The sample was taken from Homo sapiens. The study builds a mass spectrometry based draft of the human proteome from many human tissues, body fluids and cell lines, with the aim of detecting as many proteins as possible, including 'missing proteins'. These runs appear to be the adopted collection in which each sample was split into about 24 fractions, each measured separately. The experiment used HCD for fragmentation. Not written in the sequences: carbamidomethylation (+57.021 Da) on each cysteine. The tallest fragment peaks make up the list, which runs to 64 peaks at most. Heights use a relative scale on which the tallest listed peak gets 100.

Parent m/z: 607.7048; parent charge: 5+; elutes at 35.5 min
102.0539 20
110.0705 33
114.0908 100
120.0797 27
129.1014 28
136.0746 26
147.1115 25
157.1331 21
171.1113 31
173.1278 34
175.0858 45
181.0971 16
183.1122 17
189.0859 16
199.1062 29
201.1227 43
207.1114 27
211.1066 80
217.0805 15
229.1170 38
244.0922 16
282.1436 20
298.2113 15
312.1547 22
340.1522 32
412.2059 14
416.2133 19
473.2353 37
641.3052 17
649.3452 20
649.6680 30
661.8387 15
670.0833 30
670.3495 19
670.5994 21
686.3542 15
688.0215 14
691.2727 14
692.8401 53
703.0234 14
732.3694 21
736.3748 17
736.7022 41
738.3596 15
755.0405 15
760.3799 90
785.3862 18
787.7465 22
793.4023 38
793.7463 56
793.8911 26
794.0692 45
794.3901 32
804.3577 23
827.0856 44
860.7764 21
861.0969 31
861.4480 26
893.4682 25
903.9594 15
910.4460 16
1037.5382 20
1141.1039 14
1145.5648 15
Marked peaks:
147.1115 → y1 +K
416.2133 → y4 +PGD
473.2353 → y5 +G
686.3542 → y7 +NV
412.2059 → y8++ +H
910.4460 → y9 +S
641.3052 → y12++ +HSF
649.3452 → y19+++
736.7022 → y21+++ +FD
760.3799 → y22+++ +A
793.4023 → y23+++ +V
827.0856 → y24+++ +T
860.7764 → y25+++ +T
229.1170 → b2 +(ac)-VS
129.1014 → y1-H2O
211.1066 → b2-H2O
340.1522 → b3-H2O
738.3596 → b7-H2O
114.0908 → a1
201.1227 → a2
171.1113 → int VA
181.0971 → int PT-H2O
189.0859 → int SE-CO
199.1062 → int PT
217.0805 → int SE
102.0539 → immonium E
110.0705 → immonium H
120.0797 → immonium F
Best match: (ac)-VSEPTTVAFDVRPGGVVHSFSHNVGPGDK
How sure: 99%
Could also be: -
Chemical formula: C134H204N38O43; Calculated monoisotopic mass: 3033.4944 Da; Mass error: -2.2 ppm; Matched intensity: 51%; Bond coverage: 14 of 28; Protein: Myeloid-derived growth factor (MYDGF, Q969H8); Species: Homo sapiens; Measured neutral mass: 3033.488 Da; Order not shown by the fragments: V1-S2, E3-P4, F9-D10, V11-V17, H18-F20, N23-V24, P26-D28